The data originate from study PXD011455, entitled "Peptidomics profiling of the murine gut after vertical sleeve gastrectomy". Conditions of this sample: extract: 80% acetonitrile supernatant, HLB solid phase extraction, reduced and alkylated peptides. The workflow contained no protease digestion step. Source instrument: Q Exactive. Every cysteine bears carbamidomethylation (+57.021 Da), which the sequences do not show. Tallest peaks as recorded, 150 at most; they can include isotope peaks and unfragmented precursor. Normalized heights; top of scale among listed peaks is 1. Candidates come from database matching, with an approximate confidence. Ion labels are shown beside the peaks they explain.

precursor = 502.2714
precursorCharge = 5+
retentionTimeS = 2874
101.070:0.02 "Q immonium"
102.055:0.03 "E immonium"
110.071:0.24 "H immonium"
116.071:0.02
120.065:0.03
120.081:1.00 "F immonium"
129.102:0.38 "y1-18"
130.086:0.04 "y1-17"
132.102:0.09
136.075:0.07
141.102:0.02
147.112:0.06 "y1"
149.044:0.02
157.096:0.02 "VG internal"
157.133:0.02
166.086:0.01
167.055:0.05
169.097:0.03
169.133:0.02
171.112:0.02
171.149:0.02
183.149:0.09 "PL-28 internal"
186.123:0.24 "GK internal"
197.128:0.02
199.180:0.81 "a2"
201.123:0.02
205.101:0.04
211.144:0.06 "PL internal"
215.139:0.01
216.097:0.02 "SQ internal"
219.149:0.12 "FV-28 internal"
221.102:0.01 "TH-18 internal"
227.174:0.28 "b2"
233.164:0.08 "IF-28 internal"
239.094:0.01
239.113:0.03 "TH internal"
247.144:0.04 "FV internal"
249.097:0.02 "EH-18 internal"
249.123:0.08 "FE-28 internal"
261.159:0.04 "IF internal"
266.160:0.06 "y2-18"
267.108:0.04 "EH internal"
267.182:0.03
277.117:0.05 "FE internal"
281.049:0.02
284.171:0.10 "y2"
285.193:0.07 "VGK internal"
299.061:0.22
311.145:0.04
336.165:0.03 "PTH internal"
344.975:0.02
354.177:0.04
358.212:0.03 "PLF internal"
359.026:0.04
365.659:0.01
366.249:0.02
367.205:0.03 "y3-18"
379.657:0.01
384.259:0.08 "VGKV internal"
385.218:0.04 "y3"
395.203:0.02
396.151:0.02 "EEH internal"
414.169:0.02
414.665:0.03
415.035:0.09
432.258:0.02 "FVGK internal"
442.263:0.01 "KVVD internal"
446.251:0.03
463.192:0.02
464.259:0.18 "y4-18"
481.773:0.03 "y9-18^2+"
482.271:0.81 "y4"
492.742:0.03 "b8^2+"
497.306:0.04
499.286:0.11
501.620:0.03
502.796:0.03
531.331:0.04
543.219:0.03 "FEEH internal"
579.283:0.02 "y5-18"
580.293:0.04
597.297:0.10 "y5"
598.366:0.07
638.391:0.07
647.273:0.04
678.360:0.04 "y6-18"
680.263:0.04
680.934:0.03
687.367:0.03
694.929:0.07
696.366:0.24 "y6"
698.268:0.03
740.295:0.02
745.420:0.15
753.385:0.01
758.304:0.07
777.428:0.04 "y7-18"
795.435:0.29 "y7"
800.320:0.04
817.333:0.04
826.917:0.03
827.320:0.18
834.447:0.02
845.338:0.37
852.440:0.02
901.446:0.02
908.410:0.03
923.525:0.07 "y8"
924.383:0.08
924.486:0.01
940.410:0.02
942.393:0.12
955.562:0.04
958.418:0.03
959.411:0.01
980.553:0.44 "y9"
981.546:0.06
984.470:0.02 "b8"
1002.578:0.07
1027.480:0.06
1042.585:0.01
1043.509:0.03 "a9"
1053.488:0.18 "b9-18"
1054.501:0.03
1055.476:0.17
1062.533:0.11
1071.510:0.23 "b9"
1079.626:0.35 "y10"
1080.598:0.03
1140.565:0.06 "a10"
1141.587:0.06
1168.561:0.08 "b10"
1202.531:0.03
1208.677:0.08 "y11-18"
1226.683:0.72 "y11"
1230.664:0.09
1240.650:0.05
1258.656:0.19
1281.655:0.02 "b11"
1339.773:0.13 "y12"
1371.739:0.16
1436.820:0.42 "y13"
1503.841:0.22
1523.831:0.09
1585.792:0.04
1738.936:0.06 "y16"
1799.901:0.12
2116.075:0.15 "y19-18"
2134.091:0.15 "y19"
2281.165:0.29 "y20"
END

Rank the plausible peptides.
IIFEEHSQSPLFVGKVVDPTHK
Match confidence: firm, 99%

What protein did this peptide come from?
Alpha-1-antitrypsin 1-5 (Serpina1e, Q00898), residues 392 to 413.

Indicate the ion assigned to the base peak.
m/z: 120.081 | Ion: F immonium | Description: the immonium ion of phenylalanine

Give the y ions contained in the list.
y1, y2, y3, y4, y5, y6, y7, y8, y9, y10, y11, y12, y13, y16, y19 and y20.